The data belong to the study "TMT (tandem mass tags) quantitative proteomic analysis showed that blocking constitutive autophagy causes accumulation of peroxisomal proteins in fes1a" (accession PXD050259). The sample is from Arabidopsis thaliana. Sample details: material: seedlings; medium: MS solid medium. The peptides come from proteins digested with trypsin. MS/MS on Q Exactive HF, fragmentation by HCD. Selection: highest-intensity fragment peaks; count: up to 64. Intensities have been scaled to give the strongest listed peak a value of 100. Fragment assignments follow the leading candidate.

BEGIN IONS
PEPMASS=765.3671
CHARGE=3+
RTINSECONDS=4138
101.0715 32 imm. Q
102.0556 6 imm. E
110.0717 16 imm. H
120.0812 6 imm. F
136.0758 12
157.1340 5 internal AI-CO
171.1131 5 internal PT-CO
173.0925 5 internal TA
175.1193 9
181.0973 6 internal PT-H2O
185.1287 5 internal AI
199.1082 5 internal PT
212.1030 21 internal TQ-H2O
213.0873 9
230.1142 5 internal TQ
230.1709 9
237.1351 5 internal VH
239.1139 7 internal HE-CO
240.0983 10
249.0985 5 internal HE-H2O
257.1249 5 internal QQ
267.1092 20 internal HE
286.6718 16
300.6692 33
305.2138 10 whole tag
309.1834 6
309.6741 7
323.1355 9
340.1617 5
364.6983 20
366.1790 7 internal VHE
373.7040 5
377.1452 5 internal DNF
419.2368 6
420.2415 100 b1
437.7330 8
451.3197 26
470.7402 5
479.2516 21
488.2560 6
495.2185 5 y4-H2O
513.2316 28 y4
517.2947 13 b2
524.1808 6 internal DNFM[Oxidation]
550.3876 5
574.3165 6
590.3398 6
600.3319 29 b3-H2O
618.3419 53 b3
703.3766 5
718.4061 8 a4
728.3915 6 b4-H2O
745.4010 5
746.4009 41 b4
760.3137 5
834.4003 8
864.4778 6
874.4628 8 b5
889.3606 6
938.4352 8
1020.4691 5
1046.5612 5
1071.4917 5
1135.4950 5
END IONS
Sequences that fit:
- [TMTpro]-DPTQQTAIDNFM[Oxidation]VHELD (confidence 0.99)
Modified residues: a TMTpro tag on the N-terminus and oxidation on M12
Formula: C92[13C]7H153N23[15N]2O35S
Calculated mass: 2293.0857 Da
Matched intensity: 61%
Cleavages seen: 6 of 16
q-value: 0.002
Measured neutral mass: 2293.079 Da
Order not shown by the fragments: T6-V13, H14-D17